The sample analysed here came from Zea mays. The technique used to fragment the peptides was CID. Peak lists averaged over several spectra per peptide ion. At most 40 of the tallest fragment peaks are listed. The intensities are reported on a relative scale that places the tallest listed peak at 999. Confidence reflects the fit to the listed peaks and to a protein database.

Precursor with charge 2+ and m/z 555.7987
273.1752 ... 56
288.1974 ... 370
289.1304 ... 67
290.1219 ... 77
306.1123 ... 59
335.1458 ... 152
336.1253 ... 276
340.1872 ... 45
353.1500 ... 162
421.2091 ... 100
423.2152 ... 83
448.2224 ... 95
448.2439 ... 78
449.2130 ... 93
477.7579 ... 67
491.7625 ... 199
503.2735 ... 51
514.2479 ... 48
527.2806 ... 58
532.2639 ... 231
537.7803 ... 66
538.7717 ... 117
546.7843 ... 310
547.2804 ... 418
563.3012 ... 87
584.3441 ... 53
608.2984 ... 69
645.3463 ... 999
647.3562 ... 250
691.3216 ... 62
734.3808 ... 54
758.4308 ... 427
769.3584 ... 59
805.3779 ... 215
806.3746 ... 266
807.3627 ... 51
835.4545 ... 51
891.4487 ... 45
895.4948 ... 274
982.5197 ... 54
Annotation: y2 at 288.1974 | y4 at 532.2639 | y5 at 645.3463 | y6 at 758.4308 | y7 at 895.4948 | y7^2 at 448.2439 | y8 at 982.5197 | y8^2 at 491.7625 | b3 at 353.1500 | y4-H2O at 514.2479 | b3-H2O at 335.1458 | b3-NH3 at 336.1253 | b4-H2O at 448.2224 | b4-NH3 at 449.2130 | b6-NH3 at 691.3216 | b7-H2O at 805.3779 | precursor-H2O^2 at 546.7843 | precursor-NH3^2 at 547.2804
Leading candidate: QSHIIEDIR
How sure: 99%
Intensity explained: 71%
Order not fixed by the main ion series: E6-D7, I8-R9